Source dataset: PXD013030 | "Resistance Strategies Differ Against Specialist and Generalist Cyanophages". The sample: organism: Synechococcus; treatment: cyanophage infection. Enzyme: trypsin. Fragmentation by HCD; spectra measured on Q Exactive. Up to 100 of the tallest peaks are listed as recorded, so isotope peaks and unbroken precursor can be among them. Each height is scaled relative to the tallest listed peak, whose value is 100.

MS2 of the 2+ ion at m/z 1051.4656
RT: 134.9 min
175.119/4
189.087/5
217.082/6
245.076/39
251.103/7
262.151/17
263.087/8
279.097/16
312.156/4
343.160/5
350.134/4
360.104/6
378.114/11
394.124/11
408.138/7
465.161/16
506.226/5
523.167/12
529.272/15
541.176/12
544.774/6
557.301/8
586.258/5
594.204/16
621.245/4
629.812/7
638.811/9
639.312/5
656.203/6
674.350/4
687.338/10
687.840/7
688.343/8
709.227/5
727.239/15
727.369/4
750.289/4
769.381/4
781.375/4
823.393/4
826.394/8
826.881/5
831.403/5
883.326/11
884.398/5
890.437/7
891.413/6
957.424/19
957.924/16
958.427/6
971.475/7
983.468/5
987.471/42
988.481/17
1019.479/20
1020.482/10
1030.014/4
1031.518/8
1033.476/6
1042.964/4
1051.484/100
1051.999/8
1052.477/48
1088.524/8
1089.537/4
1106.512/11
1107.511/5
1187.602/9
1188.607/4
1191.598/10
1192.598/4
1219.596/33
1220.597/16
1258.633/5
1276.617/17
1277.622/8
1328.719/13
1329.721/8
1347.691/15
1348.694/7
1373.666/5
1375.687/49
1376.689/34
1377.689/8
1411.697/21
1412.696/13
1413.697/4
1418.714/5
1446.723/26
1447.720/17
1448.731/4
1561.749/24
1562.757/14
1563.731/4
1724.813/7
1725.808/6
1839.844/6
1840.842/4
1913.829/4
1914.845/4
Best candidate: STPSRPTYESLGVADYDED (confidence 99%)
Modified residues: none
Molecular formula: C89H132N22O37
Intensity explained: 57%
Bond coverage: 13 of 18
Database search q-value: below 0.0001
Fragment ions: y2 (263.087), y3 (378.114), y4 (541.176), y5 (656.203), y6 (727.239), y8 (883.326), y17 (1913.829), y17 2+ (957.424), b2 (189.087), b5 (529.272), b7 (727.369), b8 (890.437), b9 (1019.479), b10 (1106.512), b11 (1219.596), b12 (1276.617), b12 2+ (638.811), b13 (1375.687), b14 (1446.723), b15 (1561.749), b15 2+ (781.375), b16 (1724.813), b17 (1839.844), y2-H2O (245.076), y3-H2O (360.104), y4-H2O (523.167), y6-H2O (709.227), b12-H2O 2+ (629.812), a11 (1191.598), a13 (1347.691), internal ES (217.082), internal DY-CO (251.103), internal DY (279.097), internal GVAD (343.160), internal ADY (350.134), internal DYD (394.124), internal YDE (408.138), internal ADYD (465.161), b12 2+ iso1 (639.312), y17 2+ iso1 (957.924), y17 2+ iso2 (958.427), b9 iso1 (1020.482), b10 iso1 (1107.511), a11 iso1 (1192.598), b11 iso1 (1220.597), b12 iso1 (1277.622), a13 iso1 (1348.694), b13 iso1 (1376.689), b13 iso2 (1377.689), b14 iso1 (1447.720), b14 iso2 (1448.731), b15 iso1 (1562.757), b16 iso1 (1725.808), b17 iso1 (1840.842), y17 iso1 (1914.845)